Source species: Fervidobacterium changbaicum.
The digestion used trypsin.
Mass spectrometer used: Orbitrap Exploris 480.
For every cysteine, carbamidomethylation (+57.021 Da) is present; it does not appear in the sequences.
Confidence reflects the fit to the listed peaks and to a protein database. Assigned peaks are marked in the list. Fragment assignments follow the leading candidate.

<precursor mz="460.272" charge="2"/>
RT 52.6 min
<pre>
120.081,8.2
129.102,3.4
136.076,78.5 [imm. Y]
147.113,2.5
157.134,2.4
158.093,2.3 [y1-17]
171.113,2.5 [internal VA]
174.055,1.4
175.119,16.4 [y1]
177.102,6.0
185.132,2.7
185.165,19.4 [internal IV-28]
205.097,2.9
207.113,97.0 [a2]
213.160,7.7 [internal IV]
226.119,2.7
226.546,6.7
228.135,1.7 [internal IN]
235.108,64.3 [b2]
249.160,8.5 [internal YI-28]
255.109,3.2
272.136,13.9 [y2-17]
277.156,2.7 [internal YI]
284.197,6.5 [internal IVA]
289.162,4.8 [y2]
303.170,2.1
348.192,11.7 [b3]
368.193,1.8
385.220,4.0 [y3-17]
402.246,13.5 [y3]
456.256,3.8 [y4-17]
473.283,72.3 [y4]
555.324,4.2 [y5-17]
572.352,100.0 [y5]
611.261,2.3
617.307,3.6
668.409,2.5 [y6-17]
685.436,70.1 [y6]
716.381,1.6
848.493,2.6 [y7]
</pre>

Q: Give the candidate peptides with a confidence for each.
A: AYIVAINR
How sure: confident

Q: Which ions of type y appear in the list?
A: y1, y2, y3, y4, y5, y6 and y7.

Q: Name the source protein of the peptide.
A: Glutamate dehydrogenase (CBS1_04315, A0ABX5QRC7), residues 407 to 414.

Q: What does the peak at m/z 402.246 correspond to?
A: At m/z 402.246: y3, corresponding to the last 3 residues (INR), charge 1+.

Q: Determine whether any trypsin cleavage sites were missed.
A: None present.